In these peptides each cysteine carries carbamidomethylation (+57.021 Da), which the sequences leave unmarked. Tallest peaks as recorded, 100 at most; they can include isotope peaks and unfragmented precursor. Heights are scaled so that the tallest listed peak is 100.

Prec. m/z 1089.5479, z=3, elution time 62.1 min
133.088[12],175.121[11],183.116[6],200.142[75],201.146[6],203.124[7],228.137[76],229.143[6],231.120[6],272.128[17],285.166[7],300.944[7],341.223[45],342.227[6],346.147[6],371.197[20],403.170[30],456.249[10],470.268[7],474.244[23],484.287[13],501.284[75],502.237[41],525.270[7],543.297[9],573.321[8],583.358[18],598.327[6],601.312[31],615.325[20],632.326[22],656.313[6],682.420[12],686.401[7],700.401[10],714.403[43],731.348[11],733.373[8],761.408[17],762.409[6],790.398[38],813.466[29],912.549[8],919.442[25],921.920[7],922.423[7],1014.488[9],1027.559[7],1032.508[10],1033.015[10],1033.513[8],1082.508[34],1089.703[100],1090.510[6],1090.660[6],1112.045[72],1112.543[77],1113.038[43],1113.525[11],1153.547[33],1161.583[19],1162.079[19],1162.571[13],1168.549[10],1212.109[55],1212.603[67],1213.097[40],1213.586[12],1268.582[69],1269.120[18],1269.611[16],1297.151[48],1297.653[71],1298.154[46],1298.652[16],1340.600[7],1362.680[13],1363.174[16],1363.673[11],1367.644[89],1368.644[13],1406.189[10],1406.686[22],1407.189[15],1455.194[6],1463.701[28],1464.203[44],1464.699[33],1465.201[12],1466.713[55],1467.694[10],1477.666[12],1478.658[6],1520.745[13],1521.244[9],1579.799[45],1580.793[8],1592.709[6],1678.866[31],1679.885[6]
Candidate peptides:
1. NLIDSMGITVPVALHLDHGDYEDALECIR (very high, 99%)
Modified residues: only the fixed ones; Elemental formula: C141H224N38O47S2; Error: +14.4 ppm; Explained intensity: 50%; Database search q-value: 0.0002; Protein match: Class II fructose-bisphosphate aldolase (RAK27_14945, A0AAW9KCY8); Protein's organism: Carnobacterium maltaromaticum; Stretches of unproven order: N1-L2, P11-L14, H15-L16, G19-D20, Y21-D23, A24-I28
Peak assignments:
| m/z | ion |
|---|---|
| 1112.543 | y19++ 13C |
| 228.137 | b2 |
| 200.142 | a2 |
| 1112.045 | y19++ |
| 1297.653 | y23++ 13C |
| 1212.603 | y21++ 13C |
| 1212.109 | y21++ |
| 1297.151 | y23++ |
| 1298.154 | y23++ 13C2 |
| 341.223 | b3 |
| 1464.203 | y26++ 13C |
| 1113.038 | y19++ 13C2 |
| 1213.097 | y21++ 13C2 |
| 1464.699 | y26++ 13C2 |
| 403.170 | internal LEC |
| 1463.701 | y26++ |
| 1406.686 | y25++ 13C |
| 1162.079 | y20++ 13C |
| 1161.583 | y20++ |
| 761.408 | y6 |
| 1363.174 | y24++ 13C |
| 1298.652 | y23++ 13C3 |
| 1407.189 | y25++ 13C2 |
| 1362.680 | y24++ |
| 1162.571 | y20++ 13C2 |
| 1465.201 | y26++ 13C3 |
| 1477.666 | y12 |
| 175.121 | y1 |
| 1363.673 | y24++ 13C2 |
| 731.348 | b7 |
| 1406.189 | y25++ |
| 456.249 | b4 |
| 1168.549 | y9 |
| 525.270 | b5-H2O |
| 922.423 | y15++ 13C |
| 1340.600 | y11 |
| 921.920 | y15++ |
| 762.409 | y6 13C |
| 201.146 | a2 13C |
| 1592.709 | y13 |
| 1478.658 | y12 13C |
| 229.143 | b2 13C |
| 656.313 | b6-H2O |
| 1455.194 | y26-NH3++ |
| 342.227 | b3 13C |

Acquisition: Recorded for this sample: material: bacterial cells; medium: meat simulation medium; time: exponential growth phase. Protease: trypsin. Spectra were acquired by HCD fragmentation; the instrument was Q Exactive HF-X.